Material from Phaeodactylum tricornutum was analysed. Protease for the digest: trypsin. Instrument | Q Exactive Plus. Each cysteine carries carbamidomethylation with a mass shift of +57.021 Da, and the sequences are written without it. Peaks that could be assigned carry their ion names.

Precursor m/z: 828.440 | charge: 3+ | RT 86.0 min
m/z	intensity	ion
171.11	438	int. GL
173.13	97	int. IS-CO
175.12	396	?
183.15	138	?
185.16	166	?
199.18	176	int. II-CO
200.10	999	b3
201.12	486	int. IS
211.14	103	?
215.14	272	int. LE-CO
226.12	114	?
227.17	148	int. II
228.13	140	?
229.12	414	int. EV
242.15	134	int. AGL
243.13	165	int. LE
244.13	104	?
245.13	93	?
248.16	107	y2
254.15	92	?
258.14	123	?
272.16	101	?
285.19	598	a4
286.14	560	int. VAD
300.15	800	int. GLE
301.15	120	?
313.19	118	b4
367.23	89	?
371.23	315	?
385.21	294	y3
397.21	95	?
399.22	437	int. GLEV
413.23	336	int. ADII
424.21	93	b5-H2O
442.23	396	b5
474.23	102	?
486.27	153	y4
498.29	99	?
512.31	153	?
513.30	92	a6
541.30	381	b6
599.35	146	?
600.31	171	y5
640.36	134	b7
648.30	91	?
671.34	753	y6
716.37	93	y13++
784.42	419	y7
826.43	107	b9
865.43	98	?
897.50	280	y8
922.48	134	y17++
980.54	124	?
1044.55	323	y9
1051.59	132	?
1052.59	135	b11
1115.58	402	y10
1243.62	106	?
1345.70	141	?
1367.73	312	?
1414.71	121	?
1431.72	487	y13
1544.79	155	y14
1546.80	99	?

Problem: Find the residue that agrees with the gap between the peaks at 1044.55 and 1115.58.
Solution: Observed difference: 71.03. Matching residue: alanine (A). Residue mass: 71.04.

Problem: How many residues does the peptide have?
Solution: 24 residues.

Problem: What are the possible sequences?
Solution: AAGLEVVADIISTQAM[+15.9949]LIANTHTK (almost certain, 99%)

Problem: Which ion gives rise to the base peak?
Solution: m/z 200.10 is identified as b3, representing the first 3 residues (AAG), charge 1+.

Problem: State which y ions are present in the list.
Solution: y2, y3, y4, y5, y6, y7, y8, y9, y10, y13, y14 and y17.